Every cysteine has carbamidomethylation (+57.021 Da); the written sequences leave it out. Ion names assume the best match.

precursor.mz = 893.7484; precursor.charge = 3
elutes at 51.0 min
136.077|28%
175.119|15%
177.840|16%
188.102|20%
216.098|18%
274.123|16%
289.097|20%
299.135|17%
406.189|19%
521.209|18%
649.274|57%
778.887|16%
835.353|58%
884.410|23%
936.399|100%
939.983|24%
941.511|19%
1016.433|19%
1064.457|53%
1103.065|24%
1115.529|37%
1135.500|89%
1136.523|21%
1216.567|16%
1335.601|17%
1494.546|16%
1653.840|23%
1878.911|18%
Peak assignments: 136.077: imm(Y) | 175.119: y1 | 188.102: a2 | 216.098: b2 | 406.189: y3 | 521.209: y4 | 649.274: y5 | 835.353: y6 | 936.399: y7 | 1016.433: b10 | 1064.457: y8 | 1115.529: b11 | 1135.500: y9 | 1216.567: b12 | 1335.601: y11
Suggested sequence: NTYVTGDHGAVTQSLAQTWQDCAR (confidence 99%)
Mods: only the fixed ones; Calculated mass: 2678.2143 Da; Precursor mass error: +3.4 ppm; Bonds covered: 13 of 23; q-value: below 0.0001; From protein: Erythritol kinase (eryA, Q2YIQ1); Position in protein: 40-63; Measured neutral mass: 2678.223 Da; Order taken from the database: N1-T2, Y3-A10, S14-L15, C22-A23

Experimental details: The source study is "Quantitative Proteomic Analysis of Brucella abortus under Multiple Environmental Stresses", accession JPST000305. Sample from Brucella abortus. The sample: strain: 104-M; material: cells. Digestion was done with trypsin. Instrument of acquisition: Q Exactive.